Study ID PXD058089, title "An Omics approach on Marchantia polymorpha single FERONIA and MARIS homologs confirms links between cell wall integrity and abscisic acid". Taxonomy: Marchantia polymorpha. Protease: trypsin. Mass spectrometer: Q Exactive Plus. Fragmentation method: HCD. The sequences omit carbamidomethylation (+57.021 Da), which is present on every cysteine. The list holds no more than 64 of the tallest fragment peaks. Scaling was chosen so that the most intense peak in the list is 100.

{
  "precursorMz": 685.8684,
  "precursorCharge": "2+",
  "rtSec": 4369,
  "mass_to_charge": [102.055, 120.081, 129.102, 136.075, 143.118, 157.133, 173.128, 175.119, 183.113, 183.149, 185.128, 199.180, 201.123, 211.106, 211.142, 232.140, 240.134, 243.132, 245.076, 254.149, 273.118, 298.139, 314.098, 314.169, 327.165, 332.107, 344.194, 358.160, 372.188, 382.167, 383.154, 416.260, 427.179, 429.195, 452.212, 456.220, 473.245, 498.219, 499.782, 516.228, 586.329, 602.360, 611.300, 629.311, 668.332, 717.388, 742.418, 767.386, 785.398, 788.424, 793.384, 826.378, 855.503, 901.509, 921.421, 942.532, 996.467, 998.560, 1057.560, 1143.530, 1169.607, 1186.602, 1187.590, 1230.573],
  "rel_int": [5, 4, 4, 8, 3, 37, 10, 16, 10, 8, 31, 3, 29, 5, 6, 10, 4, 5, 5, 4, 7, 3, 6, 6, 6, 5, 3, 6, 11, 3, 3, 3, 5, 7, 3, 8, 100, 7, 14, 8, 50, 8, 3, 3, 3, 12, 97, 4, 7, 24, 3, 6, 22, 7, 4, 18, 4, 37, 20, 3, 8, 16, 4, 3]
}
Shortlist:
1. ALEDSLGVIPSNR (confident, 99%)
Modified residues: none
Theoretical neutral mass: 1369.7201 Da
Error: +1.5 ppm
Share of listed intensity explained: 70%
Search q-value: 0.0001
From protein: glucan 1,3-beta-glucosidase (MARPO_0075s0023, A0A2R6WM16)
Residues: 215-227
Taxon: Marchantia polymorpha
Measured neutral mass: 1369.722 Da
Identified fragments:
| m/z | ion |
|---|---|
| 175.119 | y1 |
| 473.245 | y4 |
| 586.329 | y5 |
| 742.418 | y7 |
| 855.503 | y8 |
| 942.532 | y9 |
| 1057.560 | y10 |
| 1186.602 | y11 |
| 185.128 | b2 |
| 314.169 | b3 |
| 429.195 | b4 |
| 516.228 | b5 |
| 629.311 | b6 |
| 785.398 | b8 |
| 456.220 | y4-17 |
| 498.219 | b5-18 |
| 611.300 | b6-18 |
| 767.386 | b8-18 |
| 157.133 | a2 |
| 173.128 | SL-28 internal |
| 183.113 | SL-18 internal |
| 183.149 | IP-28 internal |
| 201.123 | SL internal |
| 211.142 | IP internal |
| 243.132 | LE internal |
| 245.076 | ED internal |
| 314.098 | EDS-18 internal |
| 332.107 | EDS internal |
| 358.160 | LED internal |
| 102.055 | imm. E |